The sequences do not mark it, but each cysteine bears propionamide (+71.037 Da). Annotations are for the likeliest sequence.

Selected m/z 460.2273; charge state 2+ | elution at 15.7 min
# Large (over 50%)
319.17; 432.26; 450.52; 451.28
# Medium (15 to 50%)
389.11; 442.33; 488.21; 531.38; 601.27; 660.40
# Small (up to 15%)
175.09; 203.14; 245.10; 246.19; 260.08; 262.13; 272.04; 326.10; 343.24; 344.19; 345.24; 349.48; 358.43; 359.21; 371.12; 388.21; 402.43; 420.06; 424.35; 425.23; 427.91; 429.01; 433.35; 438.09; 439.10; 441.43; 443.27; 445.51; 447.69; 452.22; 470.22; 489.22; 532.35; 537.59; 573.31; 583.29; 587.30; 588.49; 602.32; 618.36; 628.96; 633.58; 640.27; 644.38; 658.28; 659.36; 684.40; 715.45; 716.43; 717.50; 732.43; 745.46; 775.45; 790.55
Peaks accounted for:
y1 +R: 175.09
y2 +S: 262.13
y3 +G: 319.17
y4 +I: 432.26
y5 +V: 531.38
y6 +E: 660.40
y7 +D: 775.45
b3 +SGD: 260.08
b4 +E: 389.11
b5 +V: 488.21
b6 +I: 601.27
b7 +G: 658.28
b8 +S: 745.46
y2-NH3: 245.10
b4-H2O: 371.12
b5-H2O: 470.22
b6-H2O: 583.29
b7-H2O: 640.27
a6: 573.31
y4 isotope: 433.35
b5 isotope: 489.22
y5 isotope: 532.35
b6 isotope: 602.32
b7 isotope: 659.36
Best hit: SGDEVIGSR
Confidence in the match: 0.99
Lower-ranked matches: none close
Calculated monoisotopic mass: 918.4407 Da | Precursor error: -0.7 ppm | Matched intensity: 58% | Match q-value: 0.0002 | Precursor neutral mass: 918.440 Da

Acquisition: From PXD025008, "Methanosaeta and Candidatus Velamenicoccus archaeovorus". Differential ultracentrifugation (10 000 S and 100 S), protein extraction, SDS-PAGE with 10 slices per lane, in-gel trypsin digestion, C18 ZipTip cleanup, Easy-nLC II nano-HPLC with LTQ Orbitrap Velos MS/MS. Sample details: run type: fraction series; organism: Methanosaeta and Candidatus Velamenicoccus archaeovorus (enrichment culture); material: cells; medium: methanogenic medium with limonene as carbon source; extract: 10 000 S pellet (10kS cells); fraction: gel slice 02. Digestion was done with trypsin. Fragmentation by CID; spectra measured on LTQ Orbitrap Velos. Expect fragment mass errors of up to 0.5 m/z.